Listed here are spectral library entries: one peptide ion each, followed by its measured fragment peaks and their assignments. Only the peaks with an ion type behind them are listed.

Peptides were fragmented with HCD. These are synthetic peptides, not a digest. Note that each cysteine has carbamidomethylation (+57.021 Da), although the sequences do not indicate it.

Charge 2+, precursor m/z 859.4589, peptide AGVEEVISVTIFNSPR
175.118/5 y1
228.133/7 b3
259.092/5 int(EE)
272.170/5 y2
339.165/4 b4-H2O
357.176/9 b4
358.161/10 int(VEE)
359.202/7 y3
468.208/8 b5-H2O
473.246/4 y4
486.218/18 b5
557.295/13 a6
567.282/4 b6-H2O
585.287/36 b6
620.314/16 y5
670.375/5 a7
698.369/9 b7
733.397/10 y6
785.403/12 b8
834.444/58 y7
933.514/59 y8
1020.546/100 y9
1133.628/68 y10
1232.700/18 y11
1361.735/10 y12
Confidence: confident, 99%

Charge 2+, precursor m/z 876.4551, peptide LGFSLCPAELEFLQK
120.081/7 F immonium
147.113/3 y1
274.121/2 int(LC)
275.171/5 y2
318.181/5 b3
361.154/3 int(SLC)
377.217/2 a4
387.202/12 b4-H2O
388.256/5 y3
405.213/10 b4
490.303/9 a5
500.286/9 b5-H2O
518.297/11 b5
535.323/11 y4
617.810/8 y10++
650.332/7 a6
660.318/9 b6-H2O
664.367/5 y5
678.328/14 b6
777.451/7 y6
791.404/8 y13++
867.451/8 prec-H2O++
906.494/4 y7
975.459/2 b9
977.529/2 y8
1074.582/100 y9
1217.589/4 b11
1234.613/56 y10
1347.698/11 y11
1434.726/8 y12
Confidence: confident, 99%

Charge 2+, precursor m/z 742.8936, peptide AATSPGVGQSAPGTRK
143.082/4 b2
226.118/4 b3-H2O
244.129/7 b3
285.155/2 int(VGQ)
313.150/24 b4-H2O
331.161/6 b4
439.230/3 int(PGVGQ)
556.308/2 a7
558.336/32 y5
566.293/8 b7-H2O
568.810/2 y12-H2O++
569.306/3 y12-NH3++
577.817/100 y12++
584.304/8 b7
621.333/33 y13++
629.370/6 y6
641.325/2 b8
662.852/3 y14-H2O++
669.839/2 b15++
671.857/24 y14++
707.374/6 y15++
716.406/12 y7
733.890/34 prec-H2O++
769.385/3 b9
844.462/6 y8
901.483/35 y9
909.441/6 b11-H2O
927.452/6 b11
1000.557/5 y10
1057.574/8 y11
1154.627/53 y12
1241.669/6 y13
Confidence: confident, 99%

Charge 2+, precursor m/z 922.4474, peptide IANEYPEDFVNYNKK
185.128/4 b2
186.087/3 int(AN)
244.093/10 int(NE)
299.171/11 b3
315.129/5 int(ANE)
389.251/5 y3
400.219/6 a4
407.155/12 int(NEY)
428.214/24 b4
478.193/13 int(ANEY)
552.314/5 y4
563.282/16 a5
574.250/8 b5-NH3
591.277/27 b5
627.312/7 y10++
666.358/7 y5
708.842/7 y11++
709.343/7 y11++ isotope
821.873/3 y13-NH3++
830.385/17 y13++
830.887/21 y13++ isotope
865.902/9 y14++
912.496/9 y7
913.938/18 prec-NH3++
932.403/3 b8
1027.521/4 y8
1156.563/4 y9
1235.601/3 y10-H2O
1236.599/5 y10-NH3
1253.615/100 y10
1416.676/14 y11
1417.680/15 y11 isotope
Confidence: confident, 99%

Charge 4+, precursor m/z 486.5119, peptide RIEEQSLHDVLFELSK
102.055/9 E immonium
110.071/11 H immonium
120.081/59 F immonium
129.102/16 y1-H2O
147.112/21 y1
173.129/8 int(SL-CO)
191.118/8 b3-H2O++
201.123/12 int(SL)
215.140/9 int(IE-CO)
234.144/23 y2
243.134/87 int(IE)
270.192/9 b2
277.119/12 int(FE)
347.227/22 y3
399.235/13 b3
458.264/19 y4-H2O
476.270/20 y4
528.278/9 b4
544.293/8 y9++
545.767/15 b9-H2O++
546.262/16 b9-NH3++
554.773/100 b9++
604.307/48 b10++
623.340/24 y5
644.350/9 y11++
660.851/15 b11++
Confidence: confident, 99%